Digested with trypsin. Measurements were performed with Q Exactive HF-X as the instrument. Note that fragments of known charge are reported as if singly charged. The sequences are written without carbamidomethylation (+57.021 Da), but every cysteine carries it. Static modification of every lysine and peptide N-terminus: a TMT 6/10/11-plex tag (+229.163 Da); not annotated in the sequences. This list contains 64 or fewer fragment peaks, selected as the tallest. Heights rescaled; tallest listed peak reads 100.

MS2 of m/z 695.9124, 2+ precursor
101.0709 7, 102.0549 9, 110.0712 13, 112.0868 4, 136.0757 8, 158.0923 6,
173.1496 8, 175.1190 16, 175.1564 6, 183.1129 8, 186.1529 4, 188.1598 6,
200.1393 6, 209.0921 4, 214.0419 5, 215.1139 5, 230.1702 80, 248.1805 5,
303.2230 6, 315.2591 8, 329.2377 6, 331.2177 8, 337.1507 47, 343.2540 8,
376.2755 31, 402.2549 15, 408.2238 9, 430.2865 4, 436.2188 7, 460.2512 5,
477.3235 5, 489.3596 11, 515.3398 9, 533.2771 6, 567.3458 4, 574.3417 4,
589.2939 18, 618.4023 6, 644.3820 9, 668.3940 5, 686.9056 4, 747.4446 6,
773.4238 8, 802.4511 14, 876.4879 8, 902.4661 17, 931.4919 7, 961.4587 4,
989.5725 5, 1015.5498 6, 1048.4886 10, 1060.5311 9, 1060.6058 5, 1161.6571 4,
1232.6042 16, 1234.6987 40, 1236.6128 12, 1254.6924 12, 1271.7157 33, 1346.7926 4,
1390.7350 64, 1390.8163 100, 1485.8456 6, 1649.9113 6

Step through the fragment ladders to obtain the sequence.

The precursor appears at m/z 695.9124 with charge 2+; its neutral mass is 1389.810 Da.

y series, read from the C-terminus, beginning at water plus a proton (19.018):
y1 376.2755: +357.2577 = K(+229.16)
y2 489.3596: +113.0841 = L/I
y3 618.4023: +129.0427 = E
y4 747.4446: +129.0423 = E
y5 876.4879: +129.0433 = E
y6 989.5725: +113.0846 = L/I
y7 1060.6058: +71.0333 = A
Last y ion to MH+: 330.21 = T with the terminal +229.16

b ions, from the N-terminus, starting at a proton (1.007):
b1 331.2177: +330.2104 = T with the terminal +229.16
b2 402.2549: +71.0372 = A
b3 515.3398: +113.0849 = L/I
b4 644.3820: +129.0422 = E
b5 773.4238: +129.0418 = E
b6 902.4661: +129.0423 = E
b7 1015.5498: +113.0837 = L/I
Taking water and the last b ion from MH+ leaves 357.26 = K(+229.16)

The peptide comes out as TALEEEIK, calculated mass 1389.812 Da. Caveat: nothing in these steps tells L from I.

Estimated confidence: secure
Interpreted peaks: imm E (102.05), whole tag (230.17), a1 (303.22), b1 (331.22), y1 (376.28), b2 (402.25), y2 (489.36), b3 (515.34), y3 (618.40), b4 (644.38), p-H2O++ (686.91), y4 (747.44), b5 (773.42), y5 (876.49), b6 (902.47), y6 (989.57), b7 (1015.55), y7 (1060.61), p (1390.82)